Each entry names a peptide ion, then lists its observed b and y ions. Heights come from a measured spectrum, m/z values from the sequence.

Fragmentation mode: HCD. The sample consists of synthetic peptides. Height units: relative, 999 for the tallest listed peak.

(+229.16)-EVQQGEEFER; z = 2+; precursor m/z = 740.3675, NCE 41
175.119 (939) "y1"
304.162 (110) "y2"
359.213 (999) "b1"
451.230 (350) "y3"
458.281 (529) "b2"
580.273 (290) "y4"
586.340 (589) "b3"
709.315 (60) "y5"
714.398 (280) "b4"
766.337 (240) "y6"
771.420 (230) "b5"
894.395 (140) "y7"
900.462 (380) "b6"
1022.454 (220) "y8"
1029.505 (380) "b7"
1121.522 (460) "y9"
1176.573 (40) "b8"

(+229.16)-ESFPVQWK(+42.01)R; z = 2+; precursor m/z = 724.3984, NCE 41
175.119 (869) "y1"
345.224 (160) "y2"
359.213 (679) "b1"
446.245 (729) "b2"
531.304 (140) "y3"
593.313 (999) "b3"
659.362 (110) "y4"
690.366 (190) "b4"
758.431 (50) "y5"
789.434 (270) "b5"
855.484 (310) "y6"
917.493 (200) "b6"
1002.552 (80) "y7"
1089.584 (230) "y8"
1103.572 (30) "b7"

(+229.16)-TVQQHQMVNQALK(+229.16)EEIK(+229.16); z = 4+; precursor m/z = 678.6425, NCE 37
376.276 (333) "y1"
412.235 (333) "b5^2"
430.286 (222) "b2"
476.264 (999) "b6^2"
489.360 (222) "y2"
541.784 (333) "b7^2"
558.345 (333) "b3"
609.397 (222) "y6^2"
644.916 (222) "y7^2"
648.340 (111) "b9^2"
686.403 (777) "b4"
708.945 (222) "y8^2"
747.445 (111) "y4"
765.966 (444) "y9^2"
815.501 (444) "y10^2"
823.462 (222) "b5"
881.021 (444) "y11^2"
945.050 (222) "y12^2"
1013.580 (333) "y13^2"

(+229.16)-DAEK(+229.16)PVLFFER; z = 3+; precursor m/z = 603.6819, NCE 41
175.119 (999) "y1"
226.119 (50) "y3^2"
304.162 (80) "y2"
345.197 (450) "b1"
416.234 (160) "b2"
451.230 (80) "y3"
451.771 (679) "b4^2"
500.297 (150) "b5^2"
545.277 (390) "b3"
549.832 (989) "b6^2"
598.298 (160) "y4"
606.374 (929) "b7^2"
632.884 (170) "y8^2"
679.908 (350) "b8^2"
697.406 (50) "y9^2"
711.382 (180) "y5"
732.924 (390) "y10^2"
753.442 (60) "b9^2"
810.451 (70) "y6"
817.963 (160) "b10^2"
902.535 (30) "b4"
907.504 (559) "y7"
999.588 (10) "b5"
1098.656 (10) "b6"
1211.740 (10) "b7"

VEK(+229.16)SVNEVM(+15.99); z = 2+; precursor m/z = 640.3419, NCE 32
166.053 (999) "y1"
229.118 (80) "b2"
265.122 (500) "y2"
386.742 (20) "b5^2"
443.763 (60) "b6^2"
508.207 (40) "y4"
508.285 (230) "b7^2"
557.819 (60) "b8^2"
586.376 (330) "b3"
673.408 (480) "b4"
772.477 (629) "b5"
886.520 (519) "b6"
1015.562 (889) "b7"
1051.566 (30) "y7"
1114.631 (330) "b8"

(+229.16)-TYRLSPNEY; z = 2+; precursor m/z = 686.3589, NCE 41
182.081 (521) "y1"
311.124 (43) "y2"
331.218 (869) "b1"
382.237 (87) "b4^2"
425.167 (87) "y3"
425.753 (217) "b5^2"
474.279 (87) "b6^2"
494.281 (999) "b2"
522.219 (565) "y4"
531.301 (434) "b7^2"
595.822 (217) "b8^2"
609.251 (130) "y5"
650.382 (391) "b3"
763.466 (87) "b4"
850.498 (130) "b5"
878.437 (304) "y7"
1041.500 (217) "y8"
1061.594 (174) "b7"

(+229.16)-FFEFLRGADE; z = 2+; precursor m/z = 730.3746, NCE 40
148.060 (110) "y1"
263.087 (300) "y2"
334.124 (10) "y3"
377.239 (559) "b1"
391.146 (20) "y4"
524.307 (310) "b2"
535.305 (210) "b6^2"
547.247 (100) "y5"
563.816 (60) "b7^2"
599.335 (70) "b8^2"
653.350 (999) "b3"
656.848 (609) "b9^2"
660.331 (170) "y6"
800.418 (759) "b4"
807.400 (260) "y7"
913.502 (240) "b5"
936.442 (170) "y8"
1083.510 (270) "y9"

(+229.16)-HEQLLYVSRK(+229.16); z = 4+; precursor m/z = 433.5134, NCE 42
184.118 (220) "b1^2"
248.639 (140) "b2^2"
266.692 (10) "y2^2"
310.208 (60) "y3^2"
312.669 (420) "b3^2"
359.742 (150) "y4^2"
367.229 (999) "b1"
369.211 (40) "b4^2"
376.276 (240) "y1"
441.274 (500) "y5^2"
496.272 (460) "b2"
497.816 (410) "y6^2"
554.358 (150) "y7^2"
618.387 (20) "y8^2"
619.409 (20) "y3"
624.330 (210) "b3"
718.477 (10) "y4"
737.414 (30) "b4"
881.541 (20) "y5"

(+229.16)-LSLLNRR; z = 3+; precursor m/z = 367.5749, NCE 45
166.114 (20) "y2^2"
175.119 (999) "y1"
223.135 (10) "y3^2"
279.677 (20) "y4^2"
331.220 (10) "y2"
336.219 (20) "y5^2"
343.254 (759) "b1"
379.735 (50) "y6^2"
430.286 (749) "b2"
445.263 (20) "y3"
543.370 (70) "b3"
558.347 (10) "y4"

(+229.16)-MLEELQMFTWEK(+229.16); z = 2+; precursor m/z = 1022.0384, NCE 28
361.211 (565) "b1"
376.276 (999) "y1"
474.295 (478) "b2"
505.318 (521) "y2"
603.337 (565) "b3"
691.398 (434) "y3"
732.380 (608) "b4"
792.445 (478) "y4"
845.464 (521) "b5"
939.514 (478) "y5"
973.523 (521) "b6"
1070.554 (391) "y6"
1104.563 (348) "b7"
1198.613 (261) "y7"
1251.631 (217) "b8"
1311.697 (174) "y8"
1352.679 (130) "b9"
1440.740 (130) "y9"
1569.782 (43) "y10"
1667.801 (43) "b11"
1682.866 (43) "y11"

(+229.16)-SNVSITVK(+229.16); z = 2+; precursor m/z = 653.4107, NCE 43
317.202 (470) "b1"
376.276 (999) "y1"
431.245 (899) "b2"
475.344 (360) "y2"
530.314 (460) "b3"
576.392 (579) "y3"
617.346 (839) "b4"
689.476 (190) "y4"
730.430 (310) "b5"
776.508 (290) "y5"
831.477 (340) "b6"
875.576 (90) "y6"
930.546 (60) "b7"
989.619 (30) "y7"

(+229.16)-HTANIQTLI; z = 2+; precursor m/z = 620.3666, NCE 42
132.102 (30) "y1"
245.186 (60) "y2"
327.182 (729) "b4^2"
367.229 (220) "b1"
383.724 (180) "b5^2"
447.753 (30) "b6^2"
468.277 (160) "b2"
539.314 (260) "b3"
653.357 (999) "b4"
766.441 (260) "b5"
894.500 (60) "b6"

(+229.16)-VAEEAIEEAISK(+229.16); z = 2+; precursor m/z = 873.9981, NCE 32
329.239 (869) "b1"
376.276 (549) "y1"
400.276 (430) "b2"
463.308 (999) "y2"
529.318 (589) "b3"
576.392 (400) "y3"
647.429 (559) "y4"
658.361 (689) "b4"
729.398 (809) "b5"
776.472 (460) "y5"
842.482 (679) "b6"
905.514 (689) "y6"
971.525 (480) "b7"
1018.598 (380) "y7"
1089.635 (410) "y8"
1100.567 (460) "b8"
1171.604 (500) "b9"
1218.678 (310) "y9"
1284.688 (340) "b10"
1347.720 (210) "y10"
1371.720 (130) "b11"
1418.758 (529) "y11"